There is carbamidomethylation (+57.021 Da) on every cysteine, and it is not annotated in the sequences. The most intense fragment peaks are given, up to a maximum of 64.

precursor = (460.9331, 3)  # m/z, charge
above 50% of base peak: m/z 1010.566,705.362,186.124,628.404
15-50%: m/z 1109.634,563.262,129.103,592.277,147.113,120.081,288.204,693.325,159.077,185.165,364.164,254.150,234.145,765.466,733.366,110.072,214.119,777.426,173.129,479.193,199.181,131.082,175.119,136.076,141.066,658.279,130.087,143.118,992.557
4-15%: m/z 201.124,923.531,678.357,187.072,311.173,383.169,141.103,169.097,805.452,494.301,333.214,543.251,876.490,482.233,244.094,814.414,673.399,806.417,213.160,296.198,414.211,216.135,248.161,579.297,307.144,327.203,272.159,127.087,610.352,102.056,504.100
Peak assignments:
y1 +K	147.11
y2 +S	234.15
y3 +V	333.21
y6 +PVV	628.40
y7 +H	765.47
y9 +GT	923.53
y10 +S	1010.57
y11 +V	1109.63
b2 +AS	159.08
b3 +L	272.16
y1-H2O	129.10
y1-NH3	130.09
y2-H2O	216.14
y10-H2O	992.56
b2-H2O	141.07
b3-H2O	254.15
a2	131.08
int(PVV)	296.20
int(SGTH)	383.17
Imm-H	110.07
Proposed peptide: ASLVSGTHPVVVSK
P(correct): 0.99
PTMs: none; Formula: C61H105N17O19; Theoretical neutral mass: 1379.7773 Da; Precursor mass error: +0.1 ppm; Matched intensity: 39%; Bonds covered: 9 of 13; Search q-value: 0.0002; Protein: Carbamoyl phosphate synthase arginine-specific large chain (Tb05.6E7.720, Q57U86); Position in protein: 1105-1118; Measured neutral mass: 1379.777 Da; Residues the ladder does not order: A1-S2, G6-T7, P9-V11

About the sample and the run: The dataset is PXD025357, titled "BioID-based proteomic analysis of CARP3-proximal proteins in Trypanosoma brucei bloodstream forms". Sample: Trypanosoma brucei. Sample conditions: material: cells; time: bloodstream form. The protein sample was treated with trypsin for digestion. Spectra were acquired on Q Exactive. Peaks come from MaxQuant's processed lists, in which most multiply charged fragments are given as 1+.